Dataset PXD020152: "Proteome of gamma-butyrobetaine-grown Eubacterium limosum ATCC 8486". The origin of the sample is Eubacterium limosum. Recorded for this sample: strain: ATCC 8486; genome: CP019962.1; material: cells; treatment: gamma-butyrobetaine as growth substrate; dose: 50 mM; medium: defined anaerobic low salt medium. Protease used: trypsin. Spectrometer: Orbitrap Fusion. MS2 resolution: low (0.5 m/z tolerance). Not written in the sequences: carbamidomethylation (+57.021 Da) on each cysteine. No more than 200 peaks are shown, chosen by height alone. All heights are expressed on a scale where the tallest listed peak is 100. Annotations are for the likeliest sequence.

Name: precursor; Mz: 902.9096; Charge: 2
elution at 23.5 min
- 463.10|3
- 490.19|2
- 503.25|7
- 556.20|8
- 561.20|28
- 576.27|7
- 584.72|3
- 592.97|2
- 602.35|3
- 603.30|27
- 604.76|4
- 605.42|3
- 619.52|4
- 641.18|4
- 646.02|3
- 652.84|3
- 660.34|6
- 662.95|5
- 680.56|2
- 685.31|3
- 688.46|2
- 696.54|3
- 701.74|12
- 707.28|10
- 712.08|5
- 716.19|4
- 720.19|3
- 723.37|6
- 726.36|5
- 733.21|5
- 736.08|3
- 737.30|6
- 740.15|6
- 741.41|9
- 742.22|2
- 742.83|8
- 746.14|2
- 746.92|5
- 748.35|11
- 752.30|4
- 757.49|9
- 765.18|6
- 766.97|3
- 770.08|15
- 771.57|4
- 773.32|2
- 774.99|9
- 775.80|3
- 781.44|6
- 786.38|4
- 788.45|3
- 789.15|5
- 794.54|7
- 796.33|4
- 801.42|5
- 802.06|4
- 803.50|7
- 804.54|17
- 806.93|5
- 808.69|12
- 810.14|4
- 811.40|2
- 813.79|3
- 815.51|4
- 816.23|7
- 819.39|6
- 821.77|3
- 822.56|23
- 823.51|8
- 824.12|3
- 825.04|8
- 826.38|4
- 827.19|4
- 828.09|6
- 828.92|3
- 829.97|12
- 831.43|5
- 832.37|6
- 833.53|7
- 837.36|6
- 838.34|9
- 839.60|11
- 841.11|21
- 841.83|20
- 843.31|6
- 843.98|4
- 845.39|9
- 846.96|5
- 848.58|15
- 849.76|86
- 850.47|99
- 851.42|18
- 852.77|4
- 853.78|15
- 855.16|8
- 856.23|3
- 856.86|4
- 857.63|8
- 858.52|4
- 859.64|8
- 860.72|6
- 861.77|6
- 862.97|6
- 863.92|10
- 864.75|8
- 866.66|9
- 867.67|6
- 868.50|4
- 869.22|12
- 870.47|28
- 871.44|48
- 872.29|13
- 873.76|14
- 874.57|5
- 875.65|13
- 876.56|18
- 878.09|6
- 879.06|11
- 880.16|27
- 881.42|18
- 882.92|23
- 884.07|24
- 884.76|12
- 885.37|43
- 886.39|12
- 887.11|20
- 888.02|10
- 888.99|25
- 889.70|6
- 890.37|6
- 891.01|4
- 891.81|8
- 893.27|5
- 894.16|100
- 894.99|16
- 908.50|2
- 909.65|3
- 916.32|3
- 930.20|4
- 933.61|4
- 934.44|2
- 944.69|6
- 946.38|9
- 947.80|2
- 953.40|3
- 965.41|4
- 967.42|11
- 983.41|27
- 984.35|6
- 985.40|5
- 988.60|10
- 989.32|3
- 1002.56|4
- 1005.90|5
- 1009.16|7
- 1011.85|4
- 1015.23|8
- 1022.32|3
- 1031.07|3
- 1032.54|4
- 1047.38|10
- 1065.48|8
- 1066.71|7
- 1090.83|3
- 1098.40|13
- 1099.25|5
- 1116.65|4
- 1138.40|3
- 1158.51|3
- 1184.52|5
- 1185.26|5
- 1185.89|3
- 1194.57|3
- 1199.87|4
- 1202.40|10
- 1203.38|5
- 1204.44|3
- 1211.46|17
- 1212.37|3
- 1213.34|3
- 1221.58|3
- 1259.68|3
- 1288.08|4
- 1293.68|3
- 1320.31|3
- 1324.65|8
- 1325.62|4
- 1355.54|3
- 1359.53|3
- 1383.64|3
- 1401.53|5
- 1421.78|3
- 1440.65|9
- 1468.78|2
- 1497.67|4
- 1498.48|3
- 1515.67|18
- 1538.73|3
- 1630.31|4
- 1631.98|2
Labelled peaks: 603.30: y5, 983.41: y8 +ENH, 1098.40: y9 +D, 1211.46: y10 +L, 1324.65: y11 +I, 1538.73: y13 +VD, 770.08: y13++, 838.34: y14++ +H, 707.28: b6, 1065.48: b9 +DEN, 1202.40: b10 +H, 1515.67: b13 +PTD, 837.36: y7-NH3, 965.41: y8-H2O, 576.27: b5-H2O, 1047.38: b9-H2O, 1184.52: b10-H2O, 1383.64: b12-NH3, 1497.67: b13-H2O, 894.16: precursor-H2O++, 984.35: y8 iso1, 1099.25: y9 iso1, 1203.38: b10 iso1, 1212.37: y10 iso1, 1325.62: y11 iso1, 1498.48: b13-H2O iso1
Candidate: EHVDILDENHPTDDR (confident, 99%)
Chemical formula: C74H113N23O30; Theoretical neutral mass: 1803.8024 Da; Mass error: +1.3 ppm; Intensity explained: 18%; Bonds covered: 9 of 14; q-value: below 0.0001; Protein match: 2-oxoacid ferredoxin oxidoreductase (B2M23_11695, A0AAC9QUZ7); Protein's organism: Eubacterium limosum